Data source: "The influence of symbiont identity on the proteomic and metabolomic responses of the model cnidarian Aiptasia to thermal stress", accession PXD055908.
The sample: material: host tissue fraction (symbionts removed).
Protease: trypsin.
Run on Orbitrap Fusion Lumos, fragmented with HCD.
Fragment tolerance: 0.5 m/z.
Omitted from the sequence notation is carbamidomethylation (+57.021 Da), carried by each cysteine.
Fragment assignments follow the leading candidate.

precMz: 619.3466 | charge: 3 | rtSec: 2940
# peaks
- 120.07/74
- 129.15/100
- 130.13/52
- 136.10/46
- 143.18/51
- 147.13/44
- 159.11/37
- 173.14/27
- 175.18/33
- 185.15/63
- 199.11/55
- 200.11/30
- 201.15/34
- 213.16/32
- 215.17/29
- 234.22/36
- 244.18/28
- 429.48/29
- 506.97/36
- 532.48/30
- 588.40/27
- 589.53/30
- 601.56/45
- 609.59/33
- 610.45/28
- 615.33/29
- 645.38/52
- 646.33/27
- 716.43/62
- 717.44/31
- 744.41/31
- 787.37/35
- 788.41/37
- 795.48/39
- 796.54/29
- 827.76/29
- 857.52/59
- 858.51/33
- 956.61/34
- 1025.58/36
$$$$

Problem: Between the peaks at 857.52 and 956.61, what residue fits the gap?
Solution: For a gap of 99.09, the match is valine (V), with residue mass 99.07.

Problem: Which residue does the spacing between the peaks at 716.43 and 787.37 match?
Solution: Gap of 70.94 observed, consistent with residue mass 71.04 for alanine (A).

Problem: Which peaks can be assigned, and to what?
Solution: 147.13 -> y1; 588.40 -> y5; 645.38 -> y6; 716.43 -> y7; 787.37 -> y8; 744.41 -> b7; 857.52 -> b8; 429.48 -> b8^2+; 956.61 -> b9; 129.15 -> y1-H2O; 215.17 -> a3; 136.10 -> imm Y; 646.33 -> y6 M+1; 717.44 -> y7 M+1; 858.51 -> b8 M+1

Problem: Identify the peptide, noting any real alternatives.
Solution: NGAKPYLLVLAAGPQDTK (high)

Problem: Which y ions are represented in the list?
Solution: y1, y5, y6, y7 and y8.

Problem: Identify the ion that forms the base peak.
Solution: The signal at m/z 129.15 is annotated y1-H2O: the last residue (K), charge 1+ after loss of water.

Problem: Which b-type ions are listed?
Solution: b7, b8 and b9.